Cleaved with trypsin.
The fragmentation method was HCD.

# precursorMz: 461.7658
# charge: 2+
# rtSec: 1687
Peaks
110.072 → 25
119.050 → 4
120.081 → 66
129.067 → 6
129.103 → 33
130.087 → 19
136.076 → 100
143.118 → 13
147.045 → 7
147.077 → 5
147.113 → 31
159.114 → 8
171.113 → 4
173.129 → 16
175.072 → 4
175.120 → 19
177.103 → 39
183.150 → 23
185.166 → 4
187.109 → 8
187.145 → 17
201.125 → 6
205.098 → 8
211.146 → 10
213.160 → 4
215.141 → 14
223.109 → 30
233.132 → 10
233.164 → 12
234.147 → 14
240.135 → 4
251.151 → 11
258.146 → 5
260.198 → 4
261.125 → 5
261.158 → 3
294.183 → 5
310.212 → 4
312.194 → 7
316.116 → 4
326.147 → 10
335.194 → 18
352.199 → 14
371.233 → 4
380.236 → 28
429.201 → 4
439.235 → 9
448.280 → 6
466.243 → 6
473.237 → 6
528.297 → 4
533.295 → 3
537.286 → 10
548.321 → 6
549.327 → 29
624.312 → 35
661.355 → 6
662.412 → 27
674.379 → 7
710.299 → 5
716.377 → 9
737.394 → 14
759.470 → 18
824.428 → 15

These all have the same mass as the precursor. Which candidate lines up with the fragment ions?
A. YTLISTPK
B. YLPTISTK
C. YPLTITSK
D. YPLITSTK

Pick C, YPLTITSK.

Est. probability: 0.99
Ion assignments:
136.076 immonium Y
129.103 y1-H2O
147.113 y1
549.327 y5
380.236 y7²⁺
662.412 y6
130.087 y1-NH3
759.470 y7
335.194 y3
234.147 y2
233.132 a2
312.194 internal PLT
448.280 y4
261.125 b2
294.183 internal PLT-H2O
371.233 y7-H2O²⁺